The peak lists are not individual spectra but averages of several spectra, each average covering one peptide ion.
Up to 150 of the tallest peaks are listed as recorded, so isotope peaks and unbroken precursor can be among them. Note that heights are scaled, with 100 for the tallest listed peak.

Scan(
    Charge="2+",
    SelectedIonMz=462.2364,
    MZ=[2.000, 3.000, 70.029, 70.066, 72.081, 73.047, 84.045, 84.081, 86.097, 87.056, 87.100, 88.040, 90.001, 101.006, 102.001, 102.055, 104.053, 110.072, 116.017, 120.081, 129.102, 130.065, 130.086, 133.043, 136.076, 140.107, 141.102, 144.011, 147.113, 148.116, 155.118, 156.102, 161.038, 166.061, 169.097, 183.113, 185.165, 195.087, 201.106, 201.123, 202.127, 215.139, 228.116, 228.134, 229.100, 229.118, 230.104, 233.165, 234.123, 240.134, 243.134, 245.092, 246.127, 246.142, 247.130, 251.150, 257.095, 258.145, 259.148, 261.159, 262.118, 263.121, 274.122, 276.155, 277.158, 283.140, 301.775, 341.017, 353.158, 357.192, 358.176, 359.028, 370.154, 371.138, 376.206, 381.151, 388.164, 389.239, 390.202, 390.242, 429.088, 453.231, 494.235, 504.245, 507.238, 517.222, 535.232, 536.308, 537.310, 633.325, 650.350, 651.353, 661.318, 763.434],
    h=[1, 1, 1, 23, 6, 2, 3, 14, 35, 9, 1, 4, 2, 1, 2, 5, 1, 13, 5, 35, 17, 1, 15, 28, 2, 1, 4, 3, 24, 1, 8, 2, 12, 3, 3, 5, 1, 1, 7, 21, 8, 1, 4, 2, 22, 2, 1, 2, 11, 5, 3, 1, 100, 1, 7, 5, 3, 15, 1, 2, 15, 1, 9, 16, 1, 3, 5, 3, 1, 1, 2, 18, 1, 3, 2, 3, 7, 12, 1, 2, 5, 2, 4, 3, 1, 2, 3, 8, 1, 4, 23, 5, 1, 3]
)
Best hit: C(cam)INFLEK - 0.99
Modifications: carbamidomethylation on C1 | Molecular formula: C41H66N10O12S | Share of listed intensity explained: 66% | Backbone bonds with an ion: 6 of 6 | From protein: Histidine/lysine/arginine/ornithine transport ATP-binding protein HisP (hisP, P07109) | Residues: 50-56 | Taxon: Escherichia coli | Order not fixed by the main ion series: none
Fragment matches: 246.13 = a2, 86.10 = L/I immonium, 120.08 = F immonium, 133.04 = a1, 147.11 = y1, 650.35 = y5, 129.10 = y1-H2O, 276.16 = y2, 258.15 = y2-H2O, 262.12 = internal NF, 130.09 = y1-NH3, 84.08 = K-NH3 immonium, 389.24 = y3, 234.12 = internal NF-CO, 87.06 = N immonium, 274.12 = b2, 536.31 = y4, 388.16 = b3, 247.13 = a2 13C, 651.35 = y5 13C, 102.06 = E immonium, 633.33 = y5-NH3, 535.23 = b4, 84.05 = E-H2O immonium, 243.13 = internal LE, 371.14 = b3-NH3, 763.43 = y6, 504.25 = internal NFLE, 228.13 = internal IN, 261.16 = internal FL, 233.17 = internal FL-CO, 517.22 = b4-H2O, 390.24 = y3 13C, 453.23 = prec-H2O^2, 507.24 = a4, 263.12 = internal NF 13C, 390.20 = internal FLE, 537.31 = y4 13C, 87.10 = L/I immonium 13C, 215.14 = internal LE-CO, 370.15 = b3-H2O, 148.12 = y1 13C, 277.16 = y2 13C, 259.15 = y2-H2O 13C

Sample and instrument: The sample is from Escherichia coli. Fragmented using HCD.